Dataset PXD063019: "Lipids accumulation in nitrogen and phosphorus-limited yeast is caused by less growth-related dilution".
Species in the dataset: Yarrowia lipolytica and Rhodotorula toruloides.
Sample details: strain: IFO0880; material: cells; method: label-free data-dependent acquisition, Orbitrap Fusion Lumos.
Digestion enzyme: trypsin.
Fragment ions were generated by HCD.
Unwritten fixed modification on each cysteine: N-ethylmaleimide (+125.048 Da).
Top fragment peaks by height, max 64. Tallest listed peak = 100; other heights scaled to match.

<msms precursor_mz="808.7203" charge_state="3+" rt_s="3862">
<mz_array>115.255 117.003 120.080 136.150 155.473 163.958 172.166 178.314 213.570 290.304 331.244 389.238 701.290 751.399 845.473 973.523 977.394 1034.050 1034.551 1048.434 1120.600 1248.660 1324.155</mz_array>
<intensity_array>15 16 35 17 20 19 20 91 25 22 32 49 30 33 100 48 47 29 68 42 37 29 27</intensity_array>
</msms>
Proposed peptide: DHSM(ox)LTFEAQQFQGTNAIIEK, 90%
PTMs: oxidation on M4; Monoisotopic mass: 2423.1427 Da; Mass error: -1.5 ppm; Matched intensity: 49%; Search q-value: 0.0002; Taxon: Rhodotorula toruloides; Stretches of unproven order: D1-T6, F7-E8, G14-I18, I19-K21
Assignments: 389.238 -> y3, 845.473 -> y8, 973.523 -> y9, 1120.600 -> y10, 1248.660 -> y11, 701.290 -> b6, 977.394 -> b8, 1048.434 -> b9, 120.080 -> immonium F